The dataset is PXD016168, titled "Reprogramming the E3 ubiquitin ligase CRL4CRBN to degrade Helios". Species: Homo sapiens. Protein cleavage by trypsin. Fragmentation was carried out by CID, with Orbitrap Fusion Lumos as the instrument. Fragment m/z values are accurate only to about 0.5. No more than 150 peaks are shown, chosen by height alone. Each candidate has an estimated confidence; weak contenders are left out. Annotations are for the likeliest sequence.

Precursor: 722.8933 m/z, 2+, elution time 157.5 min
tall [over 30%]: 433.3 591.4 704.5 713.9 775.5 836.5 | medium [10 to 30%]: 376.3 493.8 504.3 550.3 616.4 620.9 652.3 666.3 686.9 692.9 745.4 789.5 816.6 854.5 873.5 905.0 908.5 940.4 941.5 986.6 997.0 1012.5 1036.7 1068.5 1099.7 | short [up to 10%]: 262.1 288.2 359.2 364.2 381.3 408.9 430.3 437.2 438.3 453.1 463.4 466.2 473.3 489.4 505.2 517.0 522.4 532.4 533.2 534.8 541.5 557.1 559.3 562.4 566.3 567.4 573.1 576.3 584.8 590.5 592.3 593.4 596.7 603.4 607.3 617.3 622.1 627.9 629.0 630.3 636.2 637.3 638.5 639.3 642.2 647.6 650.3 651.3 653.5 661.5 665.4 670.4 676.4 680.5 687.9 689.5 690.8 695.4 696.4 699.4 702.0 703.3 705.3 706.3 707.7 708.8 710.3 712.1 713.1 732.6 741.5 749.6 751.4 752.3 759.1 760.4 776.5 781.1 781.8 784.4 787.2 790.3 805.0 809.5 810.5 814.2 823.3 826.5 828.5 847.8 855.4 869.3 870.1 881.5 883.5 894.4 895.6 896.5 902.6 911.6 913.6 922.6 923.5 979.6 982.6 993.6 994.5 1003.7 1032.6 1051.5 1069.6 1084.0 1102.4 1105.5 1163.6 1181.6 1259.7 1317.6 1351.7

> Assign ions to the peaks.
376.3 y1, 433.3 y2, 504.3 y3, 591.4 y4, 704.5 y5, 775.5 y6, 922.6 y7, 979.6 y8, 1036.7 y9, 620.9 y11^2+, 262.1 b3, 466.2 b5, 670.4 b7, 741.5 b8, 854.5 b9, 1012.5 b11, 359.2 y1-17, 652.3 b7-18, 836.5 b9-18, 994.5 b11-18, 1051.5 b12-18, 381.3 a4, 713.9 precursor-18^2+, 592.3 y4 isotope, 653.5 b7-18 isotope, 776.5 y6 isotope, 855.4 b9 isotope

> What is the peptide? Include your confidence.
* GFGFGGFAISAGK[+229.1629], 0.99

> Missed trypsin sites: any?
No site was missed.

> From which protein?
ATP-dependent RNA helicase DDX42 (DDX42, Q86XP3), residues 13 to 25.